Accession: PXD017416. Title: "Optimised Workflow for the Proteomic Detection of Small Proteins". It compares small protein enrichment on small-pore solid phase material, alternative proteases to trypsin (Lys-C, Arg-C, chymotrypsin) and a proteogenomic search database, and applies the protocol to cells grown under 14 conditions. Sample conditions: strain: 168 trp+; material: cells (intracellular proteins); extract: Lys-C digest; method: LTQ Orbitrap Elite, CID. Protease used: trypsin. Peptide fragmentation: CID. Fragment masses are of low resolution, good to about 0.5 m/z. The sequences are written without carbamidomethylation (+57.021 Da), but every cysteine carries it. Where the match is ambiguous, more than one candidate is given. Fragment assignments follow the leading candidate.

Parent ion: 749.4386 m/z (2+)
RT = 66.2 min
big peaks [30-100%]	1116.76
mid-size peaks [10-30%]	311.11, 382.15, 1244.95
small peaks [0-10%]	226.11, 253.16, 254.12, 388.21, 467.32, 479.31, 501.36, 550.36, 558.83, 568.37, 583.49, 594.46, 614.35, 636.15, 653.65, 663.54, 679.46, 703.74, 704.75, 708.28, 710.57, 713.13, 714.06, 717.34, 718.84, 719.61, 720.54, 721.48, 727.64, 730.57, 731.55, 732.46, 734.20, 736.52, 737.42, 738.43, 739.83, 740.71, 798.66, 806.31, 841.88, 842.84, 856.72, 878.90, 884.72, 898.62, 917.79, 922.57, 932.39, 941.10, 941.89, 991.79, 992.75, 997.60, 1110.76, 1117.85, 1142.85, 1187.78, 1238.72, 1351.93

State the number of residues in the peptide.
13 residues long.

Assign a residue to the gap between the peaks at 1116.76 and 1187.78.
Peak-to-peak difference 71.02; matches alanine (A), residue mass 71.04.

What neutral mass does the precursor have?
1496.863 Da, the result of (m/z minus 1.00728) times 2.

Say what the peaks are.
501.36 (y4+) | 727.64 (y6+) | 1116.76 (y9+) | 558.83 (y9++) | 1187.78 (y10+) | 1244.95 (y11+) | 254.12 (b2+) | 311.11 (b3+) | 382.15 (b4+) | 884.72 (b8+) | 997.60 (b9+) | 1110.76 (b10+) | 1351.93 (b12+) | 226.11 (a2+) | 1117.85 (y9+ M+1)

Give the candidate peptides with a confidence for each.
(+26)-NLGAPYELLLQIK
Confidence: 90%

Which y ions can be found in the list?
y4, y6, y9, y10 and y11.

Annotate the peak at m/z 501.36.
m/z 501.36 is y4+: the last 4 residues (LQIK), charge 1+.

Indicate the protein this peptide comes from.
Pyridoxal 5'-phosphate synthase subunit PdxS (pdxS, P37527), residues 188 to 200.